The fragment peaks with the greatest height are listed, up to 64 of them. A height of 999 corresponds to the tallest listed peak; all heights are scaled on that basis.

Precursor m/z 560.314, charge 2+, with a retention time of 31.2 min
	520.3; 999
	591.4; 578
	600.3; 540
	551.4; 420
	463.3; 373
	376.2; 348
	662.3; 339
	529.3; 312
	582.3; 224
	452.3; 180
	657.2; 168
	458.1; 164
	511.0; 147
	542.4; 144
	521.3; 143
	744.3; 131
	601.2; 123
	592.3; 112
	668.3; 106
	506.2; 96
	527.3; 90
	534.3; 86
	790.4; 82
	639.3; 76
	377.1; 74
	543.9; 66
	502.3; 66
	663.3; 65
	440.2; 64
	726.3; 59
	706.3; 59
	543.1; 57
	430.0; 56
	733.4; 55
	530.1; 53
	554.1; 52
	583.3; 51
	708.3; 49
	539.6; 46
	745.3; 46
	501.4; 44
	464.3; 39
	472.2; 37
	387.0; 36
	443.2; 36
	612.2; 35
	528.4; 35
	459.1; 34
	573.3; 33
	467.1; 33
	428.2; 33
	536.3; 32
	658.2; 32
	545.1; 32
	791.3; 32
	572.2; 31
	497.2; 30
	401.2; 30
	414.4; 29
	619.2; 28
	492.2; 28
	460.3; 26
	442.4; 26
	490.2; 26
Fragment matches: 520.3 = y3 | 591.4 = y4 | 600.3 = b7 | 551.4 = prec-H2O++ | 463.3 = y2 | 376.2 = y1 | 662.3 = y5 | 529.3 = b6 | 582.3 = b7-H2O | 452.3 = y8++ | 657.2 = b8 | 458.1 = b5 | 521.3 = y3 isotope | 744.3 = b9 | 601.2 = b7 isotope | 592.3 = y4 isotope | 790.4 = y7 | 639.3 = b8-H2O | 377.1 = y1 isotope | 502.3 = y3-H2O | 663.3 = y5 isotope | 440.2 = b5-H2O | 726.3 = b9-H2O | 733.4 = y6 | 530.1 = b6 isotope | 583.3 = b7-H2O isotope | 745.3 = b9 isotope | 464.3 = y2 isotope | 459.1 = b5 isotope | 573.3 = y4-H2O | 658.2 = b8 isotope | 791.3 = y7 isotope
ID: TDLGAAAGSK[TMT6plex], probability 99%
Matched intensity: 78% | From protein: H/ACA ribonucleoprotein complex subunit 2 (NHP2, Q9NX24) | Position in protein: 112-121 | Order taken from the database: T1-D2

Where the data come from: Organism of origin: Homo sapiens. Recorded for this sample: strain: SH-SY5Y; material: cell lysate; extract: streptavidin enrichment of probe-labelled proteins. Proteolysis was carried out with trypsin. Setup: Orbitrap Fusion Lumos, CID. MS2 resolution: low (0.5 m/z tolerance).